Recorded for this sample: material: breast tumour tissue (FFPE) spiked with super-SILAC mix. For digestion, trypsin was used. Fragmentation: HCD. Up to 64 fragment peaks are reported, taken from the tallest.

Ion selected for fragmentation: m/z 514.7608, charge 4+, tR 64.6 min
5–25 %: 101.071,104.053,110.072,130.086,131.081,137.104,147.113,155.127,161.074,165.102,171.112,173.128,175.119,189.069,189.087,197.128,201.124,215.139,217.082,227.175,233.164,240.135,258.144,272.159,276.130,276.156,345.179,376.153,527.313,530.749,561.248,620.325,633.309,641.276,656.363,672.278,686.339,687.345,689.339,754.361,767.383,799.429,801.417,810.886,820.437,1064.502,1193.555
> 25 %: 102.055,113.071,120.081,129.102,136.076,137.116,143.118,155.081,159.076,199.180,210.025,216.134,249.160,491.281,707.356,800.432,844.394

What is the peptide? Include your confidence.
TGLFQTSKEDELSESKEK
Conf.: high, 99%
Competing matches: none in contention

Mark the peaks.
| m/z | ion |
|---|---|
| 120.08 | imm. F |
| 129.10 | y1-H2O |
| 707.36 | y6 |
| 102.06 | imm. E |
| 159.08 | b2 |
| 491.28 | y4 |
| 131.08 | a2 |
| 810.89 | y14-NH3²⁺ |
| 258.14 | y2-H2O |
| 620.33 | y5 |
| 101.07 | imm. Q |
| 147.11 | y1 |
| 272.16 | b3 |
| 130.09 | y1-NH3 |
| 276.16 | y2 |
| 1193.56 | y10 |
| 820.44 | y7 |
| 633.31 | y16³⁺ |
| 345.18 | y6-H2O²⁺ |
| 689.34 | y6-H2O |
| 1064.50 | y9 |

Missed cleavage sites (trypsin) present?
Yes, 2; the enzyme did not cut after K8 and K16.

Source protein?
Synaptotagmin-like protein 2 (SYTL2, Q9HCH5), residues 186 to 203.